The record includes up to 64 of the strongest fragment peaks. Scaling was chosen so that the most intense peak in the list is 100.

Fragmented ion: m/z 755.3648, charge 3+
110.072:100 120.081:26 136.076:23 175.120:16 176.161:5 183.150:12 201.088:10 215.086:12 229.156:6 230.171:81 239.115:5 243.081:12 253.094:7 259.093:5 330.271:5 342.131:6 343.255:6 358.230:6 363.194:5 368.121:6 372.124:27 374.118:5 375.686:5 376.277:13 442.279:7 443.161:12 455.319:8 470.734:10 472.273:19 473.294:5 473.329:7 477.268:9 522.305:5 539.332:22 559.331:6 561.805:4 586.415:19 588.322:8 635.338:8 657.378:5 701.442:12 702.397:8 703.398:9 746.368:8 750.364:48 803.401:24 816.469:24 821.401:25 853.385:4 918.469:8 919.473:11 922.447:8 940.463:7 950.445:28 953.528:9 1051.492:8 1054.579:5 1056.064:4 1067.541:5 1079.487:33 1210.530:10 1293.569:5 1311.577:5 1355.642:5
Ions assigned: 110.072 -> immonium H, 136.076 -> immonium Y, 201.088 -> internal AE, 229.156 -> y2, 230.171 -> tag ion, 239.115 -> internal TH, 253.094 -> internal HD, 259.093 -> internal EE, 358.230 -> b2, 368.121 -> internal HDD, 455.319 -> internal K(tmt)P, 472.273 -> b3, 473.294 -> internal DK(tmt), 477.268 -> y6 2+, 586.415 -> y3, 588.322 -> internal DDK(tmt), 635.338 -> b4, 701.442 -> y4, 750.364 -> b5, 816.469 -> y5, 821.401 -> b6, 922.447 -> a7, 950.445 -> b7, 953.528 -> y6, 1051.492 -> a8, 1054.579 -> y7, 1079.487 -> b8, 1210.530 -> b9, 1293.569 -> b10-H2O, 1311.577 -> b10
ID: (tmt)-GANYDAEEMTHDDK(tmt)PL
Certainty: 0.99
Alternatives: none in contention
Modifications: a TMT 6/10/11-plex tag on the N-terminus and a TMT 6/10/11-plex tag on K14; Chemical formula: C91[13C]8H152N22[15N]2O34S; Calculated mass: 2263.0833 Da; Error: -4.7 ppm; Cleavages seen: 13 of 15; Source protein: High-affinity hexose transporter HXT7 (HXT7, P39004); Organism: Saccharomyces cerevisiae; Neutral mass: 2263.073 Da

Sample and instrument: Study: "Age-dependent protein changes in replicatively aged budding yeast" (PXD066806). The biological material was derived from Saccharomyces cerevisiae. The sample: strain: BY4743 (diploid); material: isolated nuclei. The proteins had been digested by trypsin. The instrument was Q Exactive.